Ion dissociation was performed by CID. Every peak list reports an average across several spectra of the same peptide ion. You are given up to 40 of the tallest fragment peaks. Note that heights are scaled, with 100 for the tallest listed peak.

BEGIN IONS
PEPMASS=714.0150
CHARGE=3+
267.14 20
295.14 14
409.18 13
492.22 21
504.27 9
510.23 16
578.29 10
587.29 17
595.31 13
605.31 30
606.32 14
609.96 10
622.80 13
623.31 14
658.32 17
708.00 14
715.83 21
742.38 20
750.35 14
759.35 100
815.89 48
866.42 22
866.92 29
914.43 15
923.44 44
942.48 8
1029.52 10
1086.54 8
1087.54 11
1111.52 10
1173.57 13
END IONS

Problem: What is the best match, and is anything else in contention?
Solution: FFNTISDAASGSSLHTITDR - 0.99

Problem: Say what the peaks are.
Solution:
759.35 → y15(2+)
815.89 → y16(2+)
923.44 → y18(2+)
605.31 → y5
866.92 → y17(2+) M+1
866.42 → y17(2+)
715.83 → y14(2+)
492.22 → b4-18
267.14 → a2
742.38 → y6
587.29 → y11(2+)
658.32 → y13(2+)
510.23 → b4
914.43 → y18-18(2+)
623.31 → b5
295.14 → b2
606.32 → y5 M+1
708.00 → p-18(3+)
750.35 → y15-18(2+)
409.18 → b3
622.80 → y12(2+)
595.31 → a5
1173.57 → y11
1087.54 → y10 M+1
578.29 → y11-18(2+)
1029.52 → y9
504.27 → y4
1086.54 → y10
942.48 → y8

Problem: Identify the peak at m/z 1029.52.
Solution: m/z 1029.52 corresponds to y9, i.e. the last 9 residues (SSLHTITDR), charge 1+.

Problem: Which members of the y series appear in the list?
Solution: y4, y5, y6, y8, y9, y10, y11, y12, y13, y14, y15, y16, y17 and y18.

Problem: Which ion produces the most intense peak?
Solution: The peak at m/z 759.35 comes from y15(2+), that is, the last 15 residues (SDAASGSSLHTITDR), charge 2+.

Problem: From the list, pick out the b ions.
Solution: b2, b3, b4 and b5.